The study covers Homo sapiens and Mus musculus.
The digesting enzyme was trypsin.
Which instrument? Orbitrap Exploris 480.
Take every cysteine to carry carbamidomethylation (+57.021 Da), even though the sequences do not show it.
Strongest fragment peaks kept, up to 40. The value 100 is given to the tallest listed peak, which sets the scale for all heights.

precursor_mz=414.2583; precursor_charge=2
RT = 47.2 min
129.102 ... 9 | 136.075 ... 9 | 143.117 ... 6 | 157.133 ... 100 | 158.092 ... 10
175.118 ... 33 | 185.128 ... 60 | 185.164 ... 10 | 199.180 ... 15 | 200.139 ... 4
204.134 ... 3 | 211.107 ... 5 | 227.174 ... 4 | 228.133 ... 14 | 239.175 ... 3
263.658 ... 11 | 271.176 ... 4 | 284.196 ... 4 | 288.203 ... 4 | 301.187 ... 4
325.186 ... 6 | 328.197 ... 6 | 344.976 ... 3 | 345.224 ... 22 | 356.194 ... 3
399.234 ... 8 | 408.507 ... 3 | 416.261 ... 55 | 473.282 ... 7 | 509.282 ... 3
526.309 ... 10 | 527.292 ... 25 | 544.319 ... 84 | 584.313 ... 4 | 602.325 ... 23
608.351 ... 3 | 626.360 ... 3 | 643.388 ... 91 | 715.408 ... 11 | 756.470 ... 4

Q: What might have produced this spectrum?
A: ALVQAGIR
Assignment confidence: 0.99

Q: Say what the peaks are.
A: 175.12 -> y_1, 288.20 -> y_2, 345.22 -> y_3, 416.26 -> y_4, 544.32 -> y_5, 643.39 -> y_6, 756.47 -> y_7, 185.13 -> b_2, 284.20 -> b_3, 158.09 -> y_1-NH3, 271.18 -> y_2-NH3, 328.20 -> y_3-NH3, 399.23 -> y_4-NH3, 527.29 -> y_5-NH3, 626.36 -> y_6-NH3, 157.13 -> a_2, 200.14 -> int(VQ-CO), 228.13 -> int(VQ), 356.19 -> int(VQAG)

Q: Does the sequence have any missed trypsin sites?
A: None present.